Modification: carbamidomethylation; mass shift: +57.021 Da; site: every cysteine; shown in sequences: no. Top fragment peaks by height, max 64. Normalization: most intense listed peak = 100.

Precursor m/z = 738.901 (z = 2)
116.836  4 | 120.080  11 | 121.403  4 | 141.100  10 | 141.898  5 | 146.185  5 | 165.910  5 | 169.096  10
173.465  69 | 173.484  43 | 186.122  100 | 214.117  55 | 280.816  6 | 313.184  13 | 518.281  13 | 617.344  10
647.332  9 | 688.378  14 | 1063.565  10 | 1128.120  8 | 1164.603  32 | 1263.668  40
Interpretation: NVVTDFLAVLEEK
Match probability: 0.99
Also possible: none in contention
Modifications: none | Molecular formula: C67H109N15O22 | Matched intensity: 63% | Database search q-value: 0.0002 | Precursor neutral mass: 1475.787 Da | Stretches of unproven order: N1-V2, D5-L7, L10-K13
Explained peaks: 186.122: a2, 214.117: b2, 1263.668: y11, 1164.603: y10, 688.378: y6, 313.184: b3, 518.281: y4, 120.080: imm F, 617.344: y5, 1063.565: y9

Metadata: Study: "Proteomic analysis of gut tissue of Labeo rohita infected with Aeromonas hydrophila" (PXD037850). The sample originates from Labeo rohita. Proteomic comparison of intestine tissue of Labeo rohita (rohu) infected with Aeromonas hydrophila versus PBS-injected controls, sampled 48 hours after challenge. Label-free discovery proteomics on four pooled samples per group, with targeted SRM validation. Sample details: material: intestine tissue; treatment: vehicle (PBS injection); time: 48 hours post infection. The protease used was trypsin. Mass spectrometer Orbitrap Fusion, fragmentation HCD.